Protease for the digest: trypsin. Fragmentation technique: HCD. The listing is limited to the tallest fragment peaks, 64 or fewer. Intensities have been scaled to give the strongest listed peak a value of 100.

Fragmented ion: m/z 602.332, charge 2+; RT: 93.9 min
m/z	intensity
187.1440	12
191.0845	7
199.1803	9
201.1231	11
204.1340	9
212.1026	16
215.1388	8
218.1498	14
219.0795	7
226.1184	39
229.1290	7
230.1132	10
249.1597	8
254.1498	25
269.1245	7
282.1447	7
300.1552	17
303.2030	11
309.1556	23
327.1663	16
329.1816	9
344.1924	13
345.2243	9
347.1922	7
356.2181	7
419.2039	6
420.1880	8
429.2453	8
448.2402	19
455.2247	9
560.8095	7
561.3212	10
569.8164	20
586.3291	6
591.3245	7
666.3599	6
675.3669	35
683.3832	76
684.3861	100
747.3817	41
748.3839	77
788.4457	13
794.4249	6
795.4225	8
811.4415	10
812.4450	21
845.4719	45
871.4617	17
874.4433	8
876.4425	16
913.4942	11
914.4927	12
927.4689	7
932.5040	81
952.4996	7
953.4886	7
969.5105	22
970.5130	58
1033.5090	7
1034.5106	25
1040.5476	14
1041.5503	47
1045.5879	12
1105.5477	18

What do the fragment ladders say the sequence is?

Converting the precursor at m/z 602.332 (2+) to neutral mass gives 1202.649 Da.

The y series is read from the C-terminus and starts from water plus a proton (19.018):
y2 218.1498: +199.1320 = a gap that fits A + K (order open)
y3 347.1922: +129.0424 = E
y4 448.2402: +101.0480 = T
y5 561.3212: +113.0810 = L/I
y6 675.3669: +114.0457 = N
y7 788.4457: +113.0788 = L/I
y8 845.4719: +57.0262 = G
y9 932.5040: +87.0321 = S
y10 1045.5879: +113.0839 = L/I
From the end of the y ladder to the whole peptide (MH+): 158.07 = a gap that fits A + S, or G + T (order open)

Result: [gap 158.07]LSGLNLTE[gap 199.1320], incomplete where a mass is shown. I and L are not distinguished.

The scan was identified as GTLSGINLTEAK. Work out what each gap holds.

- GT: calculated 158.069, observed 158.07
- AK: calculated 199.132, observed 199.1320
The whole peptide comes to 1202.651 Da, against 1202.649 measured.

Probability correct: 99%
Peak identities: y2-NH3 at 201.1231 | y2 at 218.1498 | b3-H2O at 254.1498 | y3-H2O at 329.1816 | y3 at 347.1922 | y4 at 448.2402 | y5 at 561.3212 | y6 at 675.3669 | y7 at 788.4457 | y8 at 845.4719 | y9-H2O at 914.4927 | y9 at 932.5040 | y10 at 1045.5879